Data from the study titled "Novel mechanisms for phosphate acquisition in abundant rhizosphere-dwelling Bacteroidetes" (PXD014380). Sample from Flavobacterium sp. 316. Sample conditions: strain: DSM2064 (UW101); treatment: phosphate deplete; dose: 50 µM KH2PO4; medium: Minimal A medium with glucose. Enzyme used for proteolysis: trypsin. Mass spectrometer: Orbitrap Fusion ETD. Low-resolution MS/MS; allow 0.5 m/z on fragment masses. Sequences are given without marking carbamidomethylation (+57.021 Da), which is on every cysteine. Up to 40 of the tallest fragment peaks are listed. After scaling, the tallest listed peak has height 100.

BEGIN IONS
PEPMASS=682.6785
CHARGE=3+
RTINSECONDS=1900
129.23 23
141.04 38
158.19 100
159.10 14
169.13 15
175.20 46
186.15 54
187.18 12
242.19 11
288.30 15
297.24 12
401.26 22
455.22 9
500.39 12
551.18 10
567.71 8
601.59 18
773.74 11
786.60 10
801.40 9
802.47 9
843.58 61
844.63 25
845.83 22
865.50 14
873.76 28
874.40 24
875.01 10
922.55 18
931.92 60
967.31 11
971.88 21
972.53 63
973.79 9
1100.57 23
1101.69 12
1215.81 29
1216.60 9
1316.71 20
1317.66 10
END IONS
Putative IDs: {"NADGSGTQTNKEGGQTVIIR": "99%"}
PTMs: none; Elemental formula: C82H140N28O33; Precursor mass error: -0.0 ppm; Bonds covered: 12 of 19; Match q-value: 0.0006
Interpreted peaks: 175.20: y(1), 288.30: y(2), 401.26: y(3), 500.39: y(4), 601.59: y(5), 786.60: y(7), 843.58: y(8), 972.53: y(9), 1100.57: y(10), 551.18: y(10)(2+), 801.40: y(15)(2+), 873.76: y(17)(2+), 186.15: b(2), 169.13: b(2)-17, 158.19: a(2), 844.63: y(8) iso1, 1101.69: y(10) iso1